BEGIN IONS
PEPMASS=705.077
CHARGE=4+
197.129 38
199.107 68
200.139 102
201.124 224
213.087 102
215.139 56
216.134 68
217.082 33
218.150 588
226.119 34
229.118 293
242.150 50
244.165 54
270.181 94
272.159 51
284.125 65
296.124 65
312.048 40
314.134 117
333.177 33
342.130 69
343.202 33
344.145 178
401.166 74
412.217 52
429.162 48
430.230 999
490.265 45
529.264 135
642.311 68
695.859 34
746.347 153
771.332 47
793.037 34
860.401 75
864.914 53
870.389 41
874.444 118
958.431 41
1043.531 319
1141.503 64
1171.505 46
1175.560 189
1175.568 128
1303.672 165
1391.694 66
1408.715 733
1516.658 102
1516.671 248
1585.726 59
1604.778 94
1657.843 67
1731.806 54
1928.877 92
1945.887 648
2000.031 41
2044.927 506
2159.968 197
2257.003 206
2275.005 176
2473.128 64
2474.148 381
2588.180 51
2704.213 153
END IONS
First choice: IDDPTDSKPEDWDKPE[Carbamidomethyl]HIPDPDAK - 45%; else IDDPTDSKPEDWDKPEH[Carbamidomethyl]IPDPDAK - 30%; else something unlisted - 25%
Neutral mass: 2816.279 Da
Peak annotations for the leading candidate: {"y4": 430.230, "y16": 1945.887, "y2": 218.150, "y21": 2474.148, "b2": 229.118, "a2": 201.124, "b3": 344.145, "y11": 1303.672, "y23": 2704.213, "int PE[Carbamidomethyl]HIPD": 746.347, "int PTDSK": 529.264, "y10": 1175.568, "y8-H2O": 874.444, "int DPT": 314.134, "y2-H2O": 200.139, "int DP": 213.087, "y13": 1604.778, "y16-NH3": 1928.877, "y14++": 860.401, "int PTDS": 401.166, "int PED": 342.130, "int PT": 199.107, "int SK": 216.134, "y6": 642.311, "int PE[Carbamidomethyl]": 284.125, "int DPT-H2O": 296.124, "y4-H2O": 412.217, "int DDPT": 429.162, "int PEDWDK": 771.332, "b15++": 870.389, "y20+++": 793.037, "y3": 333.177, "int TD": 217.082}

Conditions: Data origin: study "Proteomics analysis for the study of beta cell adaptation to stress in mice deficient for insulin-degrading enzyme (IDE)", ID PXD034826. Organism: Mus musculus. Conditions of this sample: strain: NOD; material: pancreatic islets. Proteins were subjected to digestion with trypsin. The measurements were made on timsTOF. Fragments with a clear isotope pattern were recalculated as singly charged ions.